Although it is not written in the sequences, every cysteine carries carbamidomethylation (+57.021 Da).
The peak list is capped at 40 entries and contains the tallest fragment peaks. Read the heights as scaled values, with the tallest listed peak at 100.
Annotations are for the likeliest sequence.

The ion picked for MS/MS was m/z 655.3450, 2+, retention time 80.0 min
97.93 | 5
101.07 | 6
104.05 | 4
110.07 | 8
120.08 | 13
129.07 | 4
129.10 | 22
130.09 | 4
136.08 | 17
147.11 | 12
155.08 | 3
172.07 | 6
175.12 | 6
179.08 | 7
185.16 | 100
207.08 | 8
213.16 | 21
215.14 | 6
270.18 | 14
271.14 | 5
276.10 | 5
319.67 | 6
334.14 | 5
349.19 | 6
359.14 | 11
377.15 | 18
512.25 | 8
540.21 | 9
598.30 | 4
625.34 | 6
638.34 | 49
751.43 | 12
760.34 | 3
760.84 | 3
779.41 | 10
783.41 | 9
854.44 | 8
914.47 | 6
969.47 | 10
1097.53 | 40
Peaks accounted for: 147.11 (y1), 349.19 (y3), 512.25 (y4), 625.34 (y5), 783.41 (y7), 854.44 (y8), 969.47 (y9), 1097.53 (y11), 213.16 (b2), 270.18 (b3), 129.10 (y1-H2O), 130.09 (y1-NH3), 185.16 (a2), 101.07 (internal-GA-CO), 129.07 (internal-GA), 215.14 (internal-TL), 104.05 (imm. M), 136.08 (imm. Y)
Peptide: VIGADAGTLYAMK - secure
Modifications: none; Theoretical neutral mass: 1308.6748 Da; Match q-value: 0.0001; Species: Nematostella vectensis; Observed mass: 1308.675 Da

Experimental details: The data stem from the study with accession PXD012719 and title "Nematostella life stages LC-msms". The material is from Nematostella vectensis. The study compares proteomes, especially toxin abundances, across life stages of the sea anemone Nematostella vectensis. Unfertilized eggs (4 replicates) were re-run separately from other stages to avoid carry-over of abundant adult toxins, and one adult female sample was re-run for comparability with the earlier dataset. The peptides result from digestion with trypsin. Instrument = Q Exactive; fragmentation = HCD.